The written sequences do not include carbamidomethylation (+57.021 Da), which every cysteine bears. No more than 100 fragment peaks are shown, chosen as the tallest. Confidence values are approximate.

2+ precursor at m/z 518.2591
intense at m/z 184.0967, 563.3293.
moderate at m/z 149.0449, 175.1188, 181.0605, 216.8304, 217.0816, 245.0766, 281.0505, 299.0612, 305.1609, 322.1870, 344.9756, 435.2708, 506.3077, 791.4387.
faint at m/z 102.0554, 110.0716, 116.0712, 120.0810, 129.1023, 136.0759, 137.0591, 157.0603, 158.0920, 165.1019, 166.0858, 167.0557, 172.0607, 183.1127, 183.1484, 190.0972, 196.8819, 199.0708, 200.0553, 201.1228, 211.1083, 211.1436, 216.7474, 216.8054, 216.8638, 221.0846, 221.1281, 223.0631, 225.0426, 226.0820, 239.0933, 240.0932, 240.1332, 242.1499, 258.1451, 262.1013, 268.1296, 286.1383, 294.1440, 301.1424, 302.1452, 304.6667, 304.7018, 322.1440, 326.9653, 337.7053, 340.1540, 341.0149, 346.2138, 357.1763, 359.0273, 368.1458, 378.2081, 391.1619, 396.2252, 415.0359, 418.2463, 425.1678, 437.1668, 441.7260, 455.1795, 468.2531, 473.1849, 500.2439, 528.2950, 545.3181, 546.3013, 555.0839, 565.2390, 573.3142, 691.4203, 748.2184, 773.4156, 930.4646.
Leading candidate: DEK(succ)GALFR
Estimated probability: 0.99
Mods: succinylation on K3 | Formula: C45H70N12O16 | Precursor mass error: +0.4 ppm | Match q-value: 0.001 | Precursor neutral mass: 1034.504 Da | Order not fixed by the main ion series: D1-E2
Matched peaks: 102.0554 -> Imm-E | 120.0810 -> Imm-F | 158.0920 -> y1-NH3 | 175.1188 -> y1 | 217.0816 -> a2 | 242.1499 -> internal GAL | 245.0766 -> b2 | 258.1451 -> internal K(succ)G-CO | 286.1383 -> internal K(succ)G | 305.1609 -> y2-NH3 | 322.1870 -> y2 | 357.1763 -> internal K(succ)GA | 396.2252 -> y6^2 | 418.2463 -> y3-NH3 | 435.2708 -> y3 | 455.1795 -> b3-H2O | 473.1849 -> b3 | 506.3077 -> y4 | 546.3013 -> y5-NH3 | 563.3293 -> y5 | 791.4387 -> y6

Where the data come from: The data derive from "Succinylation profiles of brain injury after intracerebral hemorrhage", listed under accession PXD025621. The specimen is from Mus musculus. The study asks how lysine succinylation of brain proteins changes after intracerebral hemorrhage in mice. Hemorrhage was induced by collagenase injection into the left striatum, with saline-injected sham controls. Brain tissue was taken 3 days later for label-free quantitative succinylproteomics, with three biological replicates per group. Experimental condition: strain: C57BL/6; material: brain tissue; treatment: sham (saline injection); time: 3 days after surgery; extract: succinyllysine-enriched peptides. Digest: trypsin. The instrument in this experiment was Q Exactive HF; ions were fragmented by HCD.